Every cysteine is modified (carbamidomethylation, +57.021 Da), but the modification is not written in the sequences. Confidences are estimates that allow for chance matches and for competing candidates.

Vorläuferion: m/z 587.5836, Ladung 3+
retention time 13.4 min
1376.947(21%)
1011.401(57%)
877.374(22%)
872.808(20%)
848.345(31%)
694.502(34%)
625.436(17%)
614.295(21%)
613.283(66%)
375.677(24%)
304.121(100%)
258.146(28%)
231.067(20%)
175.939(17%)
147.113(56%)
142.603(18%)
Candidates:
  DSGRSEESYHYSSEK, probability 90%
Mods: none | Chemical formula: C72H105N21O31 | Matched intensity: 48% | Taxon: Bos taurus | Precursor neutral mass: 1759.729 Da | Residues whose order the peaks leave open: D1-S8, Y11-E14
Ions assigned:
* 147.113 = y1
* 258.146 = y2-H2O
* 375.677 = y6++
* 613.283 = y5
* 848.345 = b8
* 1011.401 = b9

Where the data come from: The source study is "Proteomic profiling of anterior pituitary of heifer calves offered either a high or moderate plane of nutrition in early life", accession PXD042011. The analysed material came from Bos taurus. Experimental condition: material: anterior pituitary; time: 21 weeks of age. The sample was digested using trypsin. Instrument = Q Exactive HF; fragmentation = HCD.